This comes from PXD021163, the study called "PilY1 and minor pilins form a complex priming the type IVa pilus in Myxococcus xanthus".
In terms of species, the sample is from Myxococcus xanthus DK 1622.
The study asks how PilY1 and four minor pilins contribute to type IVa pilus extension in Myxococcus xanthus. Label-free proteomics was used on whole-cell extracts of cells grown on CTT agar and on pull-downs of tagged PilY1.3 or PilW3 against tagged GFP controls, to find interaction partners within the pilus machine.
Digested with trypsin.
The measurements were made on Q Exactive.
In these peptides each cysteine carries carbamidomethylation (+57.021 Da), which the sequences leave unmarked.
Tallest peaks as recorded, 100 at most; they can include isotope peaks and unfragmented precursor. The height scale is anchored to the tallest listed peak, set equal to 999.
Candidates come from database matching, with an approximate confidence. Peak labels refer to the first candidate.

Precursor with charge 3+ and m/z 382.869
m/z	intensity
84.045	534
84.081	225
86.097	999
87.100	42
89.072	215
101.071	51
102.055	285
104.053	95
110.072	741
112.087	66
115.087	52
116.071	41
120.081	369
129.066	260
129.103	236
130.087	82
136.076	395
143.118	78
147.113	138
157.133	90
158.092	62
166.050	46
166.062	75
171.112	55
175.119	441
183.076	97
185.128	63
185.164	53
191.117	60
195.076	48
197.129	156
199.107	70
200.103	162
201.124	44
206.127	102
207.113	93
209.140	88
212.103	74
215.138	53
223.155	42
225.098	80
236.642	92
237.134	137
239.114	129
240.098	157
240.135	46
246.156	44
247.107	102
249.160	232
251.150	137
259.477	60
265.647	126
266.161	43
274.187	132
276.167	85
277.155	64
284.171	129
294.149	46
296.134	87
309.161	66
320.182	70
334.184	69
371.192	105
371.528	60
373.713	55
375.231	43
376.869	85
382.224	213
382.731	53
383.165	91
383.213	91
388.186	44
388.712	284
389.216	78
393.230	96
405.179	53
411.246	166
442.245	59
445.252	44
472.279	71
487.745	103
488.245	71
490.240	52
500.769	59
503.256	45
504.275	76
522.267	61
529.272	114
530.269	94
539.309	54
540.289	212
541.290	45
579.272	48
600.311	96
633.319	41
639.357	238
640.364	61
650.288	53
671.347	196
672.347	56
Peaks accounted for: 84.045 (immonium Q-17), 84.081 (immonium K-17), 86.097 (immonium L/I), 87.100 (immonium L/I+i), 101.071 (immonium Q), 110.072 (immonium H), 129.103 (y1-18), 130.087 (y1-17), 136.076 (immonium Y), 147.113 (y1), 183.076 (b2-17), 200.103 (b2), 266.161 (y2-18), 284.171 (y2), 296.134 (internal SAH), 383.165 (internal SSAH), 442.245 (y4), 529.272 (y5), 600.311 (y6), 671.347 (y7), 672.347 (y7+i)
Best hit: AQYLAASSAHK, probability 98%
Source protein: Chromosome segregation protein SMC (MXAN_5580, Q1D0V4)
Location: 407-417
Taxon: Myxococcus xanthus
Precursor neutral mass: 1145.585 Da
Residues whose order the peaks leave open: A1-Q2, Y3-L4, S8-A9
Probable co-eluting peptide: EQLHVEHVR (3+), giving 175.119 (y1), 274.187 (y2), 371.192 (b3), 411.246 (y3), 540.289 (y4), 639.357 (y5)